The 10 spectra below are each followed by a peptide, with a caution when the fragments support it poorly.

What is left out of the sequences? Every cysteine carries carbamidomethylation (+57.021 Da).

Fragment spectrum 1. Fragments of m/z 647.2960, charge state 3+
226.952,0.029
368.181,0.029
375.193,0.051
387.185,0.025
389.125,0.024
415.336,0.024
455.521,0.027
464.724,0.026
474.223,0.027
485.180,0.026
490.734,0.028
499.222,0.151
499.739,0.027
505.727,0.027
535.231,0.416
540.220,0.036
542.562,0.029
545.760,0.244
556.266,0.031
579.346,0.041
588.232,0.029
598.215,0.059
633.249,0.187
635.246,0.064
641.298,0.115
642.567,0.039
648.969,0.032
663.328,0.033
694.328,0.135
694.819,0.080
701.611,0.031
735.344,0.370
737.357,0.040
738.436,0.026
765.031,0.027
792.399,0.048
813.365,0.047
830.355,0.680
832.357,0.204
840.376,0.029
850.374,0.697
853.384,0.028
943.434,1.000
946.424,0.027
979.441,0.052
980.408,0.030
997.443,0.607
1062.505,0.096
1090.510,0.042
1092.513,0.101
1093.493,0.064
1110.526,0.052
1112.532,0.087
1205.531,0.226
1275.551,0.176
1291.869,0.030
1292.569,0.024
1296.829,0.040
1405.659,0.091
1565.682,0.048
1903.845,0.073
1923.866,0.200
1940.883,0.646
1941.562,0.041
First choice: MHESMK[hydroxyisobutyryl]LFDSICNNK - 90%
Peak annotations:
| m/z | ion |
|---|---|
| 375.19 | y3+ |
| 535.23 | y4+ |
| 735.34 | y6+ |
| 368.18 | y6++ |
| 850.37 | y7+ |
| 997.44 | y8+ |
| 499.22 | y8++ |
| 1110.53 | y9+ |
| 485.18 | b4+ |
| 830.36 | b6+ |
| 943.43 | b7+ |
| 1090.51 | b8+ |
| 545.76 | b8++ |
| 1205.53 | b9+ |
| 1292.57 | b10+ |
| 1405.66 | b11+ |
| 1565.68 | b12+ |
| 840.38 | b13++ |
| 832.36 | y7-H2O+ |
| 979.44 | y8-H2O+ |
| 980.41 | y8-NH3+ |
| 1092.51 | y9-H2O+ |
| 1093.49 | y9-NH3+ |
| 598.22 | b5-H2O+ |
| 1275.55 | b10-NH3+ |
| 694.33 | b11-H2O++ |
| 694.82 | b11-NH3++ |
| 641.30 | precursor-H2O+++ |
| 389.13 | internal CNN |

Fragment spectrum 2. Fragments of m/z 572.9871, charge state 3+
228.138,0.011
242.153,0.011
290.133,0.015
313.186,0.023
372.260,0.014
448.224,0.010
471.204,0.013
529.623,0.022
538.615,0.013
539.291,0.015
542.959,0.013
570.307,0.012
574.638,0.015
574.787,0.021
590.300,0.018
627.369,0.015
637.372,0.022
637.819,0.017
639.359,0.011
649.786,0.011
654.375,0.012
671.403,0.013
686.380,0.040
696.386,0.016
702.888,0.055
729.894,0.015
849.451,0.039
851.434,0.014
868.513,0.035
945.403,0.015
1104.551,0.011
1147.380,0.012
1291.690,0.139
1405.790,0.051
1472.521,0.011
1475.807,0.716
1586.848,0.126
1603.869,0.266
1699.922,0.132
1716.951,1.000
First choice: IQALLDK[hydroxyisobutyryl]YNAEKPK - 85%; alternatively anything else - 15%
Peak annotations:
| m/z | ion |
|---|---|
| 372.26 | y3+ |
| 686.38 | y6+ |
| 849.45 | y7+ |
| 1291.69 | y10+ |
| 702.89 | y11++ |
| 1475.81 | y12+ |
| 1603.87 | y13+ |
| 242.15 | b2+ |
| 313.19 | b3+ |
| 654.38 | b6+ |
| 868.51 | b7+ |
| 729.89 | y12-NH3++ |
| 1586.85 | y13-NH3+ |
| 1716.95 | precursor+ |

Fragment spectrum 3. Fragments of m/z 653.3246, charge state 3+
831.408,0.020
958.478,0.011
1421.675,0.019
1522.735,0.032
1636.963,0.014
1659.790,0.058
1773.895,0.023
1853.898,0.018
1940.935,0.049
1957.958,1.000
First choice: NAIHTYTQAGSHMAAK[Lactyl]GK - 35%; alternatively anything else - 65%
Peak annotations:
| m/z | ion |
|---|---|
| 958.48 | y9+ |
| 1421.68 | y13+ |
| 1522.74 | y14+ |
| 1659.79 | y15+ |
| 1957.96 | precursor+ |

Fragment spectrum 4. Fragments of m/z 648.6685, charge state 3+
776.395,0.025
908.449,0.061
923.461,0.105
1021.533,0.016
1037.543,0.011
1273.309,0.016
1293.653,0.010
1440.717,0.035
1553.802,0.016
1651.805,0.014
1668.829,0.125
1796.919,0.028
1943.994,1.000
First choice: FKDIFQEIFDK[hydroxyisobutyryl]HYK - 85%; alternatively anything else - 15%
Peak annotations:
| m/z | ion |
|---|---|
| 776.40 | y5+ |
| 923.46 | y6+ |
| 1293.65 | y9+ |
| 1440.72 | y10+ |
| 1553.80 | y11+ |
| 1668.83 | y12+ |
| 1796.92 | y13+ |
| 908.45 | b7+ |
| 1021.53 | b8+ |
| 1651.81 | y12-NH3+ |
| 1943.99 | precursor+ |

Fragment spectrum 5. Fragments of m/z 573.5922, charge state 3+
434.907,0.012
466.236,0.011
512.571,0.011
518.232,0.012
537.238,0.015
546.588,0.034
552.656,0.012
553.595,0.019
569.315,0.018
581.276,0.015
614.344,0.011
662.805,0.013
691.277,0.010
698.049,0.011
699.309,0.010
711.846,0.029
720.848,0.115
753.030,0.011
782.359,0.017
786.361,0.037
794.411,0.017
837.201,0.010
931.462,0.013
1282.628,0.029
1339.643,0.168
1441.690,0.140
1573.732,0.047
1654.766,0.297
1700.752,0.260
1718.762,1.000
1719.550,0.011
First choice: M[Oxidation]MTGGFFHK[hydroxyisobutyryl]EEFR - 75%; alternatively MM[Oxidation]TGGFFHK[hydroxyisobutyryl]EEFR - 15%
Localization is not certain.
Peak annotations, taking the likeliest candidate:
| m/z | ion |
|---|---|
| 794.41 | y5+ |
| 931.46 | y6+ |
| 466.24 | y6++ |
| 1282.63 | y9+ |
| 1339.64 | y10+ |
| 720.85 | y11++ |
| 786.36 | y12++ |
| 699.31 | b11++ |
| 711.85 | y11-H2O++ |
| 1718.76 | precursor+ |

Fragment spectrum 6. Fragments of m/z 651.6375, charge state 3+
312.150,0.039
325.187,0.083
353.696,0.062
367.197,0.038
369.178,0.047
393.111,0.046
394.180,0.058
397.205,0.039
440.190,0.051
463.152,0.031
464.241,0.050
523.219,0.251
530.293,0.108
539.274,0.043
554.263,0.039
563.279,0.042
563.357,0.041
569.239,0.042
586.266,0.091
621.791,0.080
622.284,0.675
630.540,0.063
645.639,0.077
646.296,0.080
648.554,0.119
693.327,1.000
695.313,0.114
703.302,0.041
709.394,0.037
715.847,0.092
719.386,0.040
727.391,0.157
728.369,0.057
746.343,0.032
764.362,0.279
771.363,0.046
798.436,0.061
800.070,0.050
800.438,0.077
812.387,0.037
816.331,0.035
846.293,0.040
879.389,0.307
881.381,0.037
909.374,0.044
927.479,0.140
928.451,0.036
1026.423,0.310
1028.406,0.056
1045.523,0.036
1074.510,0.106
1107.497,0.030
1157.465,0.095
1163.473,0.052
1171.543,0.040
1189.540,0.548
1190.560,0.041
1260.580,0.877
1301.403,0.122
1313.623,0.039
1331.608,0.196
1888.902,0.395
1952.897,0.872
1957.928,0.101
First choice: VPQSTK[hydroxyisobutyryl]AEM[Oxidation]DAAVESCK - 50%; alternatively anything else - 50%
Peak annotations:
| m/z | ion |
|---|---|
| 394.18 | y3+ |
| 523.22 | y4+ |
| 622.28 | y5+ |
| 693.33 | y6+ |
| 764.36 | y7+ |
| 879.39 | y8+ |
| 440.19 | y8++ |
| 1026.42 | y9+ |
| 325.19 | b3+ |
| 727.39 | b6+ |
| 798.44 | b7+ |
| 927.48 | b8+ |
| 464.24 | b8++ |
| 1074.51 | b9+ |
| 1189.54 | b10+ |
| 1260.58 | b11+ |
| 1331.61 | b12+ |
| 715.85 | b13++ |
| 746.34 | y7-H2O+ |
| 569.24 | y10-H2O++ |
| 709.39 | b6-H2O+ |
| 1171.54 | b10-H2O+ |
| 586.27 | b10-H2O++ |
| 621.79 | b11-H2O++ |
| 1313.62 | b12-H2O+ |
| 771.36 | b14-H2O++ |
| 645.64 | precursor-H2O+++ |
| 1952.90 | precursor+ |
| 463.15 | internal AEM[Oxidation]D |

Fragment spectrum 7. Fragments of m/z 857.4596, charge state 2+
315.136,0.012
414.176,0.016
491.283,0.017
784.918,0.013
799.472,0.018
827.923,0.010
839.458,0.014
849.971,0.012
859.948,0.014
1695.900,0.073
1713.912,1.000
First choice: EHFSTVK[hydroxyisobutyryl]THLTSLK - 35%; alternatively anything else - 65%
Peak annotations:
| m/z | ion |
|---|---|
| 799.47 | y7+ |
| 414.18 | b3+ |
| 1713.91 | precursor+ |

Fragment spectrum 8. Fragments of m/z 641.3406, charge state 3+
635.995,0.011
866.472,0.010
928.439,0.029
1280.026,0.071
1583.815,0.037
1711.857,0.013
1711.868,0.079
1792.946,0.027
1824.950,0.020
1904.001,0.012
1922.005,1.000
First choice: PIQGQQK[hydroxyisobutyryl]KPFGEHWR - 40%; alternatively anything else - 60%
Peak annotations:
| m/z | ion |
|---|---|
| 928.44 | y7+ |
| 1583.82 | y12+ |
| 1711.87 | y13+ |
| 1824.95 | y14+ |
| 866.47 | b7+ |
| 1922.01 | precursor+ |

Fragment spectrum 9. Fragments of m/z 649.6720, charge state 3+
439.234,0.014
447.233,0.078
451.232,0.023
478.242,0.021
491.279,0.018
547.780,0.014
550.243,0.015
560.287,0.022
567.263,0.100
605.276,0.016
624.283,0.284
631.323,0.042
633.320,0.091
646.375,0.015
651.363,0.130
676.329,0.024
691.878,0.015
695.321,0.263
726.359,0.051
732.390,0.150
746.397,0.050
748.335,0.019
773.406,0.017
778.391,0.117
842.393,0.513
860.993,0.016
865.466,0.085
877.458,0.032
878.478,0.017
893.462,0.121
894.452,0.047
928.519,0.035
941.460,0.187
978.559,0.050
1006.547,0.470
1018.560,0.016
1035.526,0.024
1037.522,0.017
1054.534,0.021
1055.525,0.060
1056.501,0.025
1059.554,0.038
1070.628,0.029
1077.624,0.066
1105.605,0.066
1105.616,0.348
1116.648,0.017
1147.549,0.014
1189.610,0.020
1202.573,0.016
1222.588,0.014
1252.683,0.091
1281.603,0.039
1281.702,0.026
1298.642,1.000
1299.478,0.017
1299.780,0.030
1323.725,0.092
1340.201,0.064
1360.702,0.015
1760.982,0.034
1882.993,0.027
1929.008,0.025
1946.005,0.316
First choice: HLHSK[hydroxyisobutyryl]GFLVFAGCLM[Oxidation]K - 35%; alternatively anything else - 65%
Peak annotations:
| m/z | ion |
|---|---|
| 567.26 | y4+ |
| 624.28 | y5+ |
| 695.32 | y6+ |
| 842.39 | y7+ |
| 941.46 | y8+ |
| 1054.53 | y9+ |
| 746.40 | b6+ |
| 893.46 | b7+ |
| 447.23 | b7++ |
| 1006.55 | b8+ |
| 1105.62 | b9+ |
| 1252.68 | b10+ |
| 1323.73 | b11+ |
| 560.29 | y5-CH4SO+ |
| 631.32 | y6-CH4SO+ |
| 778.39 | y7-CH4SO+ |
| 877.46 | y8-CH4SO+ |
| 1037.52 | y9-NH3+ |
| 865.47 | a7+ |
| 1077.62 | a9+ |
| 439.23 | internal HSK[hydroxyisobutyryl] |

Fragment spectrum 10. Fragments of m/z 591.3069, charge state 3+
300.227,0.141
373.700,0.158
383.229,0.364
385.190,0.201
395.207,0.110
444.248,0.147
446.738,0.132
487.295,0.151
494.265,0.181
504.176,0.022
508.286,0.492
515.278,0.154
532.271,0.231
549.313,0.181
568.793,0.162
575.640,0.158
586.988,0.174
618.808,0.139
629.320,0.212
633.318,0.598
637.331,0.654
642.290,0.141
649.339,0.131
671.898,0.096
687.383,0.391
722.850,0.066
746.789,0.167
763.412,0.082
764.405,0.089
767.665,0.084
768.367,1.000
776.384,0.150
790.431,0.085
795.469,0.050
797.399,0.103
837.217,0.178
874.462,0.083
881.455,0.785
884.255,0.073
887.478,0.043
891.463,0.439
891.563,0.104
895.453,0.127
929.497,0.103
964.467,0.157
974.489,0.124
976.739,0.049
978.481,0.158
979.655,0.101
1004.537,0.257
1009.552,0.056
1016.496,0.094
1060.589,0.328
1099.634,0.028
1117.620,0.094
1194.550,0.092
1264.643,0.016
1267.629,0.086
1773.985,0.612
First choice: KDGK[hydroxyisobutyryl]TFQLMELYGR - 50%; alternatively K[hydroxyisobutyryl]DGKTFQLMELYGR - 40%
Localization is not certain.
Peak annotations, taking the likeliest candidate:
| m/z | ion |
|---|---|
| 395.21 | y3+ |
| 508.29 | y4+ |
| 637.33 | y5+ |
| 768.37 | y6+ |
| 881.46 | y7+ |
| 629.32 | y10++ |
| 515.28 | b4+ |
| 763.41 | b6+ |
| 891.46 | b7+ |
| 1004.54 | b8+ |
| 1264.64 | b10+ |
| 494.27 | b8-NH3++ |

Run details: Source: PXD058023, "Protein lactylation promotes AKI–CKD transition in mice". Derived from Mus musculus. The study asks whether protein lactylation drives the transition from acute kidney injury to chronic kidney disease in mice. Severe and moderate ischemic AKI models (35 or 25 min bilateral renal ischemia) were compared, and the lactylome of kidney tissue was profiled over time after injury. The protein sample was treated with trypsin for digestion. Note that the instrument was timsTOF Pro. Multiply charged fragments may be listed at their singly charged m/z, since the data were charge-deconvoluted.